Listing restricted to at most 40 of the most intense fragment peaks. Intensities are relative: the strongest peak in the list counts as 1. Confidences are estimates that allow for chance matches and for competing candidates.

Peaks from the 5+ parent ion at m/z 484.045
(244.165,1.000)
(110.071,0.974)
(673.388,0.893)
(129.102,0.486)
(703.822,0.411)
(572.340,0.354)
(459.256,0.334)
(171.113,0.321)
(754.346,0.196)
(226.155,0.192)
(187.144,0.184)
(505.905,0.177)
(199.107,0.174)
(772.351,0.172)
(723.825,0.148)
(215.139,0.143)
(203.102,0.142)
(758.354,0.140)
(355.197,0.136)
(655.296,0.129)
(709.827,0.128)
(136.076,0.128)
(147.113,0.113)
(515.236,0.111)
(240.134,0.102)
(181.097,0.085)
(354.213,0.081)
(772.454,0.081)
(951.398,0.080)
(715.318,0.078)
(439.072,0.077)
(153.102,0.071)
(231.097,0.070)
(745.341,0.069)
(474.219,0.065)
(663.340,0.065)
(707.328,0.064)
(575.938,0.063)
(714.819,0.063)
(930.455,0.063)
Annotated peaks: y_2 at 244.165, H immonium at 110.071, y_6 at 673.388, y_1-H2O at 129.102, y_5 at 572.340, y_4 at 459.256, a_2 at 171.113, b_13++ at 754.346, y_2-H2O at 226.155, internal TL-CO at 187.144, b_2 at 199.107, internal TL at 215.139, internal TE-CO at 203.102, y_3-NH3 at 355.197, b_6-NH3 at 655.296, Y immonium at 136.076, y_1 at 147.113, b_2-H2O at 181.097, y_3-H2O at 354.213, y_7 at 772.454, internal TE at 231.097, b_13-H2O++ at 745.341, internal TEKD at 474.219, y_17+++ at 663.340, y_16++ at 930.455
Rank 1: TPTEKDEYACRVNHVTLSQPK
Certainty: 99%
Chemical formula: C103H166N30O35S
Cleavages seen: 10 of 20
Protein's organism: Homo sapiens
Residues the ladder does not order: T1-P2, T3-E4, D6-N13, S18-Q19

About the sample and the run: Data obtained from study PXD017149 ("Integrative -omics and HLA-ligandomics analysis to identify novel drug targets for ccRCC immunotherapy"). Source species: Homo sapiens. Experimental condition: material: tumor tissue; clinical group: clear cell renal cell carcinoma; extract: HLA class II peptides (Tü39 and L243 immunoprecipitation). The peptides under study were measured in the absence of a protease digestion step. Acquisition: HCD on LTQ Orbitrap.